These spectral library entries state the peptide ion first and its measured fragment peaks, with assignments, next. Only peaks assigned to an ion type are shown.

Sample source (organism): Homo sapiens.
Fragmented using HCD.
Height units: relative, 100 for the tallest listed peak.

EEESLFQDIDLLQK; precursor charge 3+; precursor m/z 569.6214
  [120.081,100] = immonium F
  [129.103,12] = y(1)-H2O
  [147.113,10] = y(1)
  [201.124,22] = int SL
  [229.119,14] = int DI
  [241.082,28] = b(2)-H2O
  [242.151,8] = int LQ
  [244.094,9] = int QD
  [257.162,11] = y(2)-H2O
  [258.145,19] = y(2)-NH3
  [259.092,14] = b(2)
  [275.172,18] = y(2)
  [276.136,10] = int FQ
  [342.203,10] = int IDL
  [344.146,12] = int DID
  [370.126,12] = b(3)-H2O
  [388.137,8] = b(3)
  [388.256,21] = y(3)
  [391.163,10] = int FQD
  [457.157,24] = b(4)-H2O
  [457.230,11] = int DIDL
  [477.768,14] = y(8)-H2O 2+
  [501.341,21] = y(4)
  [560.257,9] = a(5)
  [588.253,18] = b(5)
  [616.368,59] = y(5)
  [729.453,23] = y(6)
  [844.480,58] = y(7)
  [955.512,20] = y(8)-NH3
  [972.537,12] = y(8)
How sure: confident